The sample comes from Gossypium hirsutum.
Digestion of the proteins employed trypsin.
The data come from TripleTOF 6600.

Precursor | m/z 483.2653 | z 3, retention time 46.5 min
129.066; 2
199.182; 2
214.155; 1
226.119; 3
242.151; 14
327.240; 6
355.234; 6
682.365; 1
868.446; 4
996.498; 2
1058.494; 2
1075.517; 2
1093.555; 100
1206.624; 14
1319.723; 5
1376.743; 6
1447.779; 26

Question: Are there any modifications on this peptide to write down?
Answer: No, none to report.

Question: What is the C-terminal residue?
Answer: K, lysine.

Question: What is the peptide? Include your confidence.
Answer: AGLIPQWNVNAHK [0.99]

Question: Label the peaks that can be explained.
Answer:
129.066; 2 [b2]
199.182; 2 [?]
214.155; 1 [a3]
226.119; 3 [internal-PQ]
242.151; 14 [b3]
327.240; 6 [a4]
355.234; 6 [b4]
682.365; 1 [y6]
868.446; 4 [y7]
996.498; 2 [y8]
1058.494; 2 [?]
1075.517; 2 [?]
1093.555; 100 [y9]
1206.624; 14 [?]
1319.723; 5 [y11]
1376.743; 6 [y12]
1447.779; 26 [parent]

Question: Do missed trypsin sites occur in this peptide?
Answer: None were missed.

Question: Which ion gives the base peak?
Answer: Assignment for m/z 1093.555: y9, i.e. the last 9 residues (PQWNVNAHK), charge 1+.

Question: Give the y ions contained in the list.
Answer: y6, y7, y8, y9, y11 and y12.

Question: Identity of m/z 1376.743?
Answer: The peak at m/z 1376.743 comes from y12, that is, the last 12 residues (GLIPQWNVNAHK), charge 1+.